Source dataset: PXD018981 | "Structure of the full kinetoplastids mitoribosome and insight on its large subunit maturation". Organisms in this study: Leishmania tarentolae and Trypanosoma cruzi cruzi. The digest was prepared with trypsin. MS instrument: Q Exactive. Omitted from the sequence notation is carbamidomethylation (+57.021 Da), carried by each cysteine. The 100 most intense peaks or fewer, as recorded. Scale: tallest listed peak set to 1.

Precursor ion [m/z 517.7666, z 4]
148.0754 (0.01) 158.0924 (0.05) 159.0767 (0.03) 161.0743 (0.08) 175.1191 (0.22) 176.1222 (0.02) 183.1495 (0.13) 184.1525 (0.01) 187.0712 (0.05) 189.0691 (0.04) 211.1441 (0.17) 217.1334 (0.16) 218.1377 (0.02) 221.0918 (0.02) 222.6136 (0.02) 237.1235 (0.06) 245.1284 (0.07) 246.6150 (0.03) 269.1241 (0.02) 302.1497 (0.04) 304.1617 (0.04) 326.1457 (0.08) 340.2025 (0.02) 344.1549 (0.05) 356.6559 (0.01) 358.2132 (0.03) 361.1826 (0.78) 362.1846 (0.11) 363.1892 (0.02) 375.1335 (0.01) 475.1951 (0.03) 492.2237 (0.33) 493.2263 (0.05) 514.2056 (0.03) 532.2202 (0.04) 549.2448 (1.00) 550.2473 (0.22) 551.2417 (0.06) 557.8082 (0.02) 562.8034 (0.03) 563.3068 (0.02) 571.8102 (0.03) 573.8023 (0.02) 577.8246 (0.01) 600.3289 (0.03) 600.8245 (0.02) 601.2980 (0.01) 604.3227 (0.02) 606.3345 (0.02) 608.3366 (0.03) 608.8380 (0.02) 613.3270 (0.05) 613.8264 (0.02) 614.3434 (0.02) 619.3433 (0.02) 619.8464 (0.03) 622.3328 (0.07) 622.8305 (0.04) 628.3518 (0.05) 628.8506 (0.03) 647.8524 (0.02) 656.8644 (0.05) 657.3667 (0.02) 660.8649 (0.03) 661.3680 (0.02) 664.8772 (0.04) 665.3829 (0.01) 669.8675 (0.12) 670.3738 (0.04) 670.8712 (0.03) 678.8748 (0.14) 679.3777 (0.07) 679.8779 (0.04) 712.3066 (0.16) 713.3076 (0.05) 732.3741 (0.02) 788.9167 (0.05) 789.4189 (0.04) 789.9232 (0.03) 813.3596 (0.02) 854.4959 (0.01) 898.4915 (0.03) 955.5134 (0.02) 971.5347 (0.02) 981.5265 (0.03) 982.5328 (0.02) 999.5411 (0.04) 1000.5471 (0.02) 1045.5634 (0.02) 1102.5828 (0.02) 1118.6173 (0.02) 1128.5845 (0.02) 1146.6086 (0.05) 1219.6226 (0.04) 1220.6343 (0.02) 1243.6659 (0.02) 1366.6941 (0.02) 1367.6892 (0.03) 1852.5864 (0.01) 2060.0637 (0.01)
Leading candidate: LPFGGKRPPFGTTYGMGER
Est. probability: 99%
Also possible: none found
Explained intensity: 78%
Backbone bonds with an ion: 10 of 18
Taxon: Leishmania tarentolae
Stretches of unproven order: L1-P2, G4-G11
Matched peaks: 175.1191 y1 | 304.1617 y2 | 361.1826 y3 | 492.2237 y4 | 246.6150 y4++ | 549.2448 y5 | 712.3066 y6 | 356.6559 y6++ | 813.3596 y7 | 211.1441 b2 | 358.2132 b3 | 577.8246 b11++ | 628.3518 b12++ | 678.8748 b13++ | 788.9167 b15++ | 158.0924 y1-NH3 | 344.1549 y3-NH3 | 475.1951 y4-NH3 | 532.2202 y5-NH3 | 551.2417 y10-NH3++ | 340.2025 b3-H2O | 619.3433 b12-H2O++ | 669.8675 b13-H2O++ | 183.1495 a2 | 159.0767 internal-GT | 161.0743 internal-GM-CO | 187.0712 internal-GE | 189.0691 internal-GM | 217.1334 internal-PF-CO | 221.0918 internal-YG | 245.1284 internal-PF | 302.1497 internal-PFG | 375.1335 internal-GMGE | 601.2980 internal-PPFGTT | 176.1222 y1 13C | 184.1525 a2 13C | 218.1377 internal-PF-CO 13C | 362.1846 y3 13C | 363.1892 y3 13C2 | 493.2263 y4 13C | 550.2473 y5 13C | 619.8464 b12-H2O++ 13C | 628.8506 b12++ 13C | 670.3738 b13-H2O++ 13C | 670.8712 b13-H2O++ 13C2 | 679.3777 b13++ 13C | 679.8779 b13++ 13C2 | 713.3076 y6 13C | 789.4189 b15++ 13C | 789.9232 b15++ 13C2